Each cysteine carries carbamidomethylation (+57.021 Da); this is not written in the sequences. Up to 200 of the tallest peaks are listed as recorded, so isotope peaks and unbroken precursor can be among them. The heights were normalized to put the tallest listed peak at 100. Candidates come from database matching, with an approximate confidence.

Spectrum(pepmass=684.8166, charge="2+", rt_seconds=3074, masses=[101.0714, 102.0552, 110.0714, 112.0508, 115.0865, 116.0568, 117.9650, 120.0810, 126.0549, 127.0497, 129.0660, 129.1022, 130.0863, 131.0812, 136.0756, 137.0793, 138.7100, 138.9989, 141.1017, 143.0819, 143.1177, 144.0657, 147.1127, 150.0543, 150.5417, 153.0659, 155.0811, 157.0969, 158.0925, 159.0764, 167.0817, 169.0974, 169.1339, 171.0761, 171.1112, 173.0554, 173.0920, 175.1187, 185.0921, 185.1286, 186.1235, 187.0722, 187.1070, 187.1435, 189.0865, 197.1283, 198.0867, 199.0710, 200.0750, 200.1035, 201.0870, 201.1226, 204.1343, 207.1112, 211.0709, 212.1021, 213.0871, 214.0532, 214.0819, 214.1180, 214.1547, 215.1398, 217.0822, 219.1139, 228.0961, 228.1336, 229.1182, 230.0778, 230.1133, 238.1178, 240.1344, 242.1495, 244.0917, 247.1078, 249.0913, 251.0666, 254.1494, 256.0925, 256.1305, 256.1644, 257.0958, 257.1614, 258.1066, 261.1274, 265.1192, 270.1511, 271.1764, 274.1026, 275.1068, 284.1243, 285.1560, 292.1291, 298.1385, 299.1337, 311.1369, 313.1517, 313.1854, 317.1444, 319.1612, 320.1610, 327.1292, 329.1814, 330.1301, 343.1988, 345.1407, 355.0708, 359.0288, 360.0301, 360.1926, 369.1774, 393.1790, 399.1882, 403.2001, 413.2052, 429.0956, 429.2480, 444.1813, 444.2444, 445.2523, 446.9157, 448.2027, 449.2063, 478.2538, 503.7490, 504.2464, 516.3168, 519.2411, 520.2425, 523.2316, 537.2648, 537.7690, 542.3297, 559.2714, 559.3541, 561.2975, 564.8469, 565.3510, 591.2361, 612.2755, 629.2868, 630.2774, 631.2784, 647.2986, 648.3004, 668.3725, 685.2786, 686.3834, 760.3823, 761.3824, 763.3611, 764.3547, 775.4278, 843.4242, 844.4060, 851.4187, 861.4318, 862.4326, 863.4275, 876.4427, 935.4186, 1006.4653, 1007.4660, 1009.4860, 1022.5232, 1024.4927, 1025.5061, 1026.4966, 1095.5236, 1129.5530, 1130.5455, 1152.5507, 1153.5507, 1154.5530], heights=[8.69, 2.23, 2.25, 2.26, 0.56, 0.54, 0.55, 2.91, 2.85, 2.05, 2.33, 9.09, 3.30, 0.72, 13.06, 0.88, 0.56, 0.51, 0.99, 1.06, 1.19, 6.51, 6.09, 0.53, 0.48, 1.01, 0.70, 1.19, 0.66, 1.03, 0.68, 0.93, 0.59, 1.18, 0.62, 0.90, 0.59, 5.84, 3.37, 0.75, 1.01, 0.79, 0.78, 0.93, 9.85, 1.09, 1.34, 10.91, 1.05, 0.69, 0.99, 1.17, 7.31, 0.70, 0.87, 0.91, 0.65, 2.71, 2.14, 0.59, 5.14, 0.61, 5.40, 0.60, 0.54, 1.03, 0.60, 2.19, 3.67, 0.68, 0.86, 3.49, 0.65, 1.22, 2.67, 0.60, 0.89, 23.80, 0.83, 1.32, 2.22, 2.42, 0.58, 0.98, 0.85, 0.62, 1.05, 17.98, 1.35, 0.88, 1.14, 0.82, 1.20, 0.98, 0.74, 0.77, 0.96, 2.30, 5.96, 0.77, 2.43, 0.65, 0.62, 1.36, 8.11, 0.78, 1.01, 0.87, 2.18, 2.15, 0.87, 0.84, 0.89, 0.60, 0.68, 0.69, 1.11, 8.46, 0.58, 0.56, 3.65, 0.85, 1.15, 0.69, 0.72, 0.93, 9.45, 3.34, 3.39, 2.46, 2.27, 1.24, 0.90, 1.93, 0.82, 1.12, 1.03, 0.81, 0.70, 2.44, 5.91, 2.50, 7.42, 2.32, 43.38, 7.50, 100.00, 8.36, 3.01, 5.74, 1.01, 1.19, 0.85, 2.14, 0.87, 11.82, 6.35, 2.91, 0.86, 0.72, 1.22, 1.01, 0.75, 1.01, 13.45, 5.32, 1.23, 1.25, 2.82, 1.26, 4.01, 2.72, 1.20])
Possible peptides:
- DTGAYTLQAEDGK (confidence 99%)
Modified residues: none
Chemical formula: C57H89N15O24
Bond coverage: 11 of 12
Protein match: TF-B3 domain-containing protein (D9Q98_003723, A0A9D4YZB2)
Protein positions: 31-43
Taxon: Chlorella vulgaris
Order not shown by the fragments: D1-T2
Identified fragments: b3-H2O 256.09, b3 274.10, y9 1024.49, immonium Y 136.08, y8 861.43, b2-H2O 199.07, a2 189.09, y5 519.24, y1-H2O 129.10, immonium Q 101.07, y7 760.38, b4 345.14, y6 647.30, y2 204.13, y8+i 862.43, y1 147.11, y3 319.16, y6-NH3 630.28, b2 217.08, LQ-CO internal 214.15, y11 1152.55, TGA internal 230.11, y4 448.20, LQ internal 242.15, y5+i 520.24, y1-NH3 130.09, y7+i 761.38, y11+i 1153.55, y6-NH3+i 631.28, y6-H2O 629.29, b4-H2O 327.13, GA internal 129.07, y6+i 648.30, a4 317.14, immonium E 102.06, b3-H2O+i 257.10, y8-NH3 844.41, TLQ internal 343.20, b3+i 275.11, y10 1095.52, YT-H2O internal 247.11, y11+2i 1154.55, TL-H2O internal 197.13, b2-H2O+i 200.08, TG internal 159.08, y2-H2O 186.12, AE internal 201.09, LQA internal 313.19, TL-CO internal 187.14, TGA-H2O internal 212.10, DG internal 173.06, immonium Y+i 137.08, TGAY internal 393.18, y4+i 449.21, y8-H2O 843.42, YT internal 265.12, GAY internal 292.13, b6-H2O 591.24, y2-NH3 187.11, y3+i 320.16, TG-CO internal 131.08, y9-H2O^2+i 504.25, y9-H2O^2 503.75, QA internal 200.10, TL internal 215.14, AE-CO internal 173.09

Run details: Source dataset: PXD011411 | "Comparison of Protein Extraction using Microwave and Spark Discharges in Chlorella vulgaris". Taxon: Chlorella vulgaris. Sample conditions: material: whole cells; treatment: spark discharge; extract: pellet; time: directly processed. Proteins were cut into peptides with trypsin. The mass spectrometer used was Q Exactive, with HCD as the fragmentation method.